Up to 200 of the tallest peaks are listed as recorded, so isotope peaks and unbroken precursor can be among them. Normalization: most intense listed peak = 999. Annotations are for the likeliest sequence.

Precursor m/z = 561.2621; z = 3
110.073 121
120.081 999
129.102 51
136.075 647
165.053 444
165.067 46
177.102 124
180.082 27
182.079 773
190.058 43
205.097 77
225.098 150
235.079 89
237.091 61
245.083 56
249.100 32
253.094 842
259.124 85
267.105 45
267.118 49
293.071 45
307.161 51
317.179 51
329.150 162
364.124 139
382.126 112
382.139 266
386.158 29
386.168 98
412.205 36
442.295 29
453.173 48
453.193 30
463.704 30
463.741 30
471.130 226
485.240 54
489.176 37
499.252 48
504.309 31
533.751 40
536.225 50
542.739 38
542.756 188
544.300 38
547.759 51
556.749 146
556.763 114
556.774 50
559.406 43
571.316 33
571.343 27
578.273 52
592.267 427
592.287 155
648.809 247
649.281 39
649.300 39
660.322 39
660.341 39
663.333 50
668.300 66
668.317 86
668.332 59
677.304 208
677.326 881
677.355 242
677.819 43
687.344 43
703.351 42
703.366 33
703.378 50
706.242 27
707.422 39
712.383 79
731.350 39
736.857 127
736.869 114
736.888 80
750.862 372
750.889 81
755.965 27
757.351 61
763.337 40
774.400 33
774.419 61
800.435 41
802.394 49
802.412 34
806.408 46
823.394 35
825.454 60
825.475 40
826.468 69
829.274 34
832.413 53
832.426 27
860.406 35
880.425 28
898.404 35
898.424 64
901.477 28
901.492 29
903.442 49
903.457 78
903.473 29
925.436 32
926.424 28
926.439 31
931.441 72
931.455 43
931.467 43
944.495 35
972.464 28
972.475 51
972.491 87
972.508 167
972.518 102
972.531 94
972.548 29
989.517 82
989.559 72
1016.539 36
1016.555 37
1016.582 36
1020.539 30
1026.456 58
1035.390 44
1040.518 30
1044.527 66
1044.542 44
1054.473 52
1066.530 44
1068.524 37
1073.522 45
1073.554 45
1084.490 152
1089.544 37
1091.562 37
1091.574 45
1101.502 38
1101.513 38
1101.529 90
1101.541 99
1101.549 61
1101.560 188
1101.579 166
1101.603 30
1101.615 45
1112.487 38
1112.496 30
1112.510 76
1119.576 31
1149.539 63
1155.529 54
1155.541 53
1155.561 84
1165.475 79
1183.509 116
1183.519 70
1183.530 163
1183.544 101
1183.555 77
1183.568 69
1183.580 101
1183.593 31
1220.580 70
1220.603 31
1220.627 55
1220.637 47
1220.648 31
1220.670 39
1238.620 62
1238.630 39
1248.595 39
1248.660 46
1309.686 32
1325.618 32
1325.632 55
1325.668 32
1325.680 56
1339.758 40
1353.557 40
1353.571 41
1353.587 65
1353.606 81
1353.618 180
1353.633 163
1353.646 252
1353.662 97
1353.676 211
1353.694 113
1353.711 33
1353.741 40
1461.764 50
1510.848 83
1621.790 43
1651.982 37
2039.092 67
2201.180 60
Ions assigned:
- 182.08: y1 +Y
- 329.15: y2 +F
- 386.17: y3 +G
- 499.25: y4 +L
- 253.09: b2 +DH
- 382.14: b3 +E
- 453.17: b4 +A
- 823.39: b7 +TLR
- 412.21: b7++
- 926.42: b8 +C
- 463.70: b8++
- 1112.51: b9 +W
- 556.75: b9++
- 1183.53: b10 +A
- 592.27: b10++
- 648.81: b11++ +L
- 1353.63: b12 +G
- 677.33: b12++
- 750.86: b13++ +F
- 235.08: b2-H2O
- 364.12: b3-H2O
- 536.23: b5-H2O
- 649.30: b6-H2O
- 547.76: b9-H2O++
- 668.32: b12-H2O++
- 225.10: a2
- 898.42: a8
- 1084.49: a9
- 1155.54: a10
- 1325.63: a12
- 177.10: internal GF-CO
- 205.10: internal GF
- 249.10: internal HE-H2O
- 267.11: internal HE
- 110.07: imm H
- 120.08: imm F
- 136.08: imm Y
- 677.82: b12++ isotope
Leading candidate: DHEATLRCWALGFY, 99%
Calculated monoisotopic mass: 1680.7719 Da | Backbone bonds with an ion: 10 of 13 | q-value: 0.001 | Measured neutral mass: 1680.764 Da

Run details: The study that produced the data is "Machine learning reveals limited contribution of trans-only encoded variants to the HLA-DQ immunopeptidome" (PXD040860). Species of origin: Homo sapiens. The sample: run type: fraction series; strain: IHW09004; material: HLA-homozygous B lymphoblastoid cells; medium: RPMI with 15% fetal bovine serum and sodium pyruvate; extract: HLA-DQ-bound peptides (SPVL3 antibody affinity eluate); fraction: RP-HPLC fraction 26. The analysis was done without digesting the sample with a protease. Tandem mass spectra were obtained on TripleTOF 5600.